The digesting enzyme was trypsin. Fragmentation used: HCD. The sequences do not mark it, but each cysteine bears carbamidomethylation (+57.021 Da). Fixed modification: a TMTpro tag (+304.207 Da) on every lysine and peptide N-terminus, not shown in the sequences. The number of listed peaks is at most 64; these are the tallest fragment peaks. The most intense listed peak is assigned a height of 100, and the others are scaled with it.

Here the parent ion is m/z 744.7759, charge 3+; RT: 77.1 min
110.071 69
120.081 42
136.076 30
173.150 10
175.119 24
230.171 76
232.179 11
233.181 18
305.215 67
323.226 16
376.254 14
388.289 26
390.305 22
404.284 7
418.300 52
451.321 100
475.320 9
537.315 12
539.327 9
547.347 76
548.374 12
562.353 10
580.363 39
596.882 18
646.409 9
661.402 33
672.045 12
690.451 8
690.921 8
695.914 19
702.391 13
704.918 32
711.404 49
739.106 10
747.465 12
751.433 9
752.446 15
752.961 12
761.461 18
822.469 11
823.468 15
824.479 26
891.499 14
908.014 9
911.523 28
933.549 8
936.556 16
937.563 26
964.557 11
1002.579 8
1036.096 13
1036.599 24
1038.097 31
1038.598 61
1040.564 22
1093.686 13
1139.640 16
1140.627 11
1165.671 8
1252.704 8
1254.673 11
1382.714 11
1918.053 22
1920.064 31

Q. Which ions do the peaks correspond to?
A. {"y1": 451.32, "b4^2+": 547.35, "cleaved tag": 305.22, "b1": 418.30, "y3": 711.40, "y2": 580.36, "b6^2+": 661.40, "b7^2+": 704.92, "y5": 911.52, "y6": 1040.56, "a1": 390.31, "b7-H2O^2+": 695.91, "b5^2+": 596.88, "b8^2+": 761.46, "y7": 1139.64, "b10^2+": 891.50, "b4": 1093.69, "y9": 1382.71, "y2-H2O": 562.35, "precursor-NH3^3+": 739.11, "y10^2+": 908.01}

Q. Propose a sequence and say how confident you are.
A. IKQDVESLMEK
Confidence: confident

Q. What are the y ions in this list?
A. y1, y2, y3, y5, y6, y7, y9 and y10.

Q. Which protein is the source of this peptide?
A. Coiled-coil domain-containing protein 91 (CCDC91, Q7Z6B0), residues 155 to 165.

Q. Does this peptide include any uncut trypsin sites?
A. 1 in total, after K2.